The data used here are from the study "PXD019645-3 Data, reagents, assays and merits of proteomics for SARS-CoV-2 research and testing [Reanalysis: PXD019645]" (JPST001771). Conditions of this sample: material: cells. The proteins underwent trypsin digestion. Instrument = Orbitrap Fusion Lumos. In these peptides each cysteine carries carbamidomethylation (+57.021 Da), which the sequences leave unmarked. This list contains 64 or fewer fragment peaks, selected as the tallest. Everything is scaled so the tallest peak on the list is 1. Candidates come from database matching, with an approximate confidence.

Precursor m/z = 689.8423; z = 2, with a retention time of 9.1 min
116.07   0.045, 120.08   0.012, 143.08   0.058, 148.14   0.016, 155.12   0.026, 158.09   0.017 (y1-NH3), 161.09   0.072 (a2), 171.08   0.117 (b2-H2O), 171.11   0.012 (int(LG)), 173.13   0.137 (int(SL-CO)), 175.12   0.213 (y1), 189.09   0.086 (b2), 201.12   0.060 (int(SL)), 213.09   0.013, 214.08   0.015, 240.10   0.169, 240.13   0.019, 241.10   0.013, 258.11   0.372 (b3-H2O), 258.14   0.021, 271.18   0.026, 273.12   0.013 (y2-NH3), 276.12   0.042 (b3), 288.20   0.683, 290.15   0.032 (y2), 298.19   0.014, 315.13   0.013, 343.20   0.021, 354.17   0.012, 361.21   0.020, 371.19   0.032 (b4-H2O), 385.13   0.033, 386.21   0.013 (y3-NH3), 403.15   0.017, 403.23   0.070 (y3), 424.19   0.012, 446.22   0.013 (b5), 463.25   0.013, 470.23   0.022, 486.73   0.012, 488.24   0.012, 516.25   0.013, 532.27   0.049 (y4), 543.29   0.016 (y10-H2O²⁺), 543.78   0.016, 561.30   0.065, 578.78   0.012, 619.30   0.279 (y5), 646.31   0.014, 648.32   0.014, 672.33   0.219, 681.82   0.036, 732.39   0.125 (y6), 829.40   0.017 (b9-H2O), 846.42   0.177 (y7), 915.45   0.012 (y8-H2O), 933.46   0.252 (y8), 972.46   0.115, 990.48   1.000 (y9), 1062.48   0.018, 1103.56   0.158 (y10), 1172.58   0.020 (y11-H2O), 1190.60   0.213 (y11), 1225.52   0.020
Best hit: STSLGSNLSELDR
Posterior probability: 99%
Modifications: none; Theoretical neutral mass: 1377.6736 Da; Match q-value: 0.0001; Neutral mass: 1377.670 Da; Stretches of unproven order: S1-T2